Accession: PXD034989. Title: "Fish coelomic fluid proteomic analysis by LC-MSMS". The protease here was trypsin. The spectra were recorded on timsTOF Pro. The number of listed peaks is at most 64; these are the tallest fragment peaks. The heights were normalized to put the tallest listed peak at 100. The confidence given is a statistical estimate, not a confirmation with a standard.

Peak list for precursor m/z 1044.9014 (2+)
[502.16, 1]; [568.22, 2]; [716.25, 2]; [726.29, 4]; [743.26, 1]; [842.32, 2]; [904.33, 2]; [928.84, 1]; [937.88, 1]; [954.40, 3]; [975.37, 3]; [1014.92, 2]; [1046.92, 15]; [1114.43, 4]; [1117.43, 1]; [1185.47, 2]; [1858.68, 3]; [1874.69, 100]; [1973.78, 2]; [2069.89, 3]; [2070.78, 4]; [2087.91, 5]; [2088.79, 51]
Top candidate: DVPC[Carbamidomethyl]DESTAC[Carbamidomethyl]LDGTTC[Carbamidomethyl]C[Carbamidomethyl]K (90%)
Elemental formula: C79H129N23O35S4; Calculated monoisotopic mass: 2087.7904 Da; Error: -1.0 ppm; Matched intensity: 82%; Backbone bonds with an ion: 8 of 17; Order not shown by the fragments: P3-E6, S7-T8, L11-D12, G13-T14, T15-K18
What each peak is:
[502.16, 1] [int. PC[Carbamidomethyl]DE]; [568.22, 2] [y4]; [716.25, 2] [b6]; [726.29, 4] [y6]; [743.26, 1] [n/a]; [842.32, 2] [n/a]; [904.33, 2] [b8]; [928.84, 1] [y16-H2O^2]; [937.88, 1] [n/a]; [954.40, 3] [y8]; [975.37, 3] [b9]; [1014.92, 2] [n/a]; [1046.92, 15] [n/a]; [1114.43, 4] [y9]; [1117.43, 1] [n/a]; [1185.47, 2] [y10]; [1858.68, 3] [n/a]; [1874.69, 100] [y16]; [1973.78, 2] [y17]; [2069.89, 3] [n/a]; [2070.78, 4] [n/a]; [2087.91, 5] [n/a]; [2088.79, 51] [p]